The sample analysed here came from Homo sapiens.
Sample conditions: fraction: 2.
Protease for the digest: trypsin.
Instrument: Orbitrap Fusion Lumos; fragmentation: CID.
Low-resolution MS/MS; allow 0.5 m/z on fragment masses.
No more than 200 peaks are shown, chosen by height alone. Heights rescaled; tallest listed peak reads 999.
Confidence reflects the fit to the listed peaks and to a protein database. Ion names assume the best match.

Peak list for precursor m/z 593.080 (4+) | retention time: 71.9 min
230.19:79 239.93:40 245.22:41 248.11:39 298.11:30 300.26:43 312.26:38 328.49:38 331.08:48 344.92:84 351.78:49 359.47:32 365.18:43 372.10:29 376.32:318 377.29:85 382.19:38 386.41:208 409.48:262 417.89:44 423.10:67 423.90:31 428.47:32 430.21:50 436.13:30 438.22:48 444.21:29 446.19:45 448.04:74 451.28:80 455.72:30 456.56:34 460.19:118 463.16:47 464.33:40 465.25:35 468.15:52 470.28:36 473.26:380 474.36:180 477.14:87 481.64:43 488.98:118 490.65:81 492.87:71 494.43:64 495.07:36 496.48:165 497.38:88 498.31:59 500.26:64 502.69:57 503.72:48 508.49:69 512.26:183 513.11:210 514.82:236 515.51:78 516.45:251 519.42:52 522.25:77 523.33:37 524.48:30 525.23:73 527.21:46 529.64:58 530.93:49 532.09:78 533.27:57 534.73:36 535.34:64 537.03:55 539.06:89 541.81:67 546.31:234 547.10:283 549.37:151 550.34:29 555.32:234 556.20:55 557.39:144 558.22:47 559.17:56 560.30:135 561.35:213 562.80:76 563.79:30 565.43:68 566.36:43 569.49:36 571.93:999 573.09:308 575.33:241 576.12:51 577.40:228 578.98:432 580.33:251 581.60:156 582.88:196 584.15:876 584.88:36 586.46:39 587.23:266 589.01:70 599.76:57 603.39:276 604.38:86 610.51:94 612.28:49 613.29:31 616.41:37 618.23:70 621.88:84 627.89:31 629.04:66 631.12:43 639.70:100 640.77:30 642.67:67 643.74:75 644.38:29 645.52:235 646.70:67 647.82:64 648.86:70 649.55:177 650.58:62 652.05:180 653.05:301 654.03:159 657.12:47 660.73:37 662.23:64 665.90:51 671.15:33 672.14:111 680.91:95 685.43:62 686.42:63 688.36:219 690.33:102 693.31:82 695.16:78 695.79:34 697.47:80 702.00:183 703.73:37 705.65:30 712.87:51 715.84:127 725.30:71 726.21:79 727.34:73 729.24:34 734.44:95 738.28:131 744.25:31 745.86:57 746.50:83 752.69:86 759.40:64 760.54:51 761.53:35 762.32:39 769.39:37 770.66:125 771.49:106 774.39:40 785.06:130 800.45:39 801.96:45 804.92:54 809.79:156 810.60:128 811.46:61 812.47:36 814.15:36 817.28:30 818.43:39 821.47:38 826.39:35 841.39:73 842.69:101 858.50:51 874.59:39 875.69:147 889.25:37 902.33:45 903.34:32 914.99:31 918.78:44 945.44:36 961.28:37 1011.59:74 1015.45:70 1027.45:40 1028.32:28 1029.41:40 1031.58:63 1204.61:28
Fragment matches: 376.32 is y1 +K[+229.1629] | 645.52 is y3 +LR | 446.19 is b2 +[+229.1629]-SE | 688.36 is b4 +LE | 945.44 is b6 +EQ | 473.26 is b6²⁺ | 1204.61 is b8 +QM | 785.06 is b11²⁺ +HLN | 377.29 is y1 M+1 | 646.70 is y3 M+1
Shortlist:
1. [+229.1629]-SELEEQQMHLNVGLRK[+229.1629] 90%
Modified residues: a TMT 6/10/11-plex tag on the N-terminus and a TMT 6/10/11-plex tag on K16
Monoisotopic mass: 2368.2939 Da
Backbone bonds with an ion: 7 of 15
Protein match: Cytoplasmic dynein 1 heavy chain 1 (DYNC1H1, Q14204)
Taxon: Homo sapiens
Measured neutral mass: 2368.291 Da
Order not fixed by the main ion series: S1-E2, L3-E4, E5-Q6, Q7-M8, H9-N11, V12-G13, L14-R15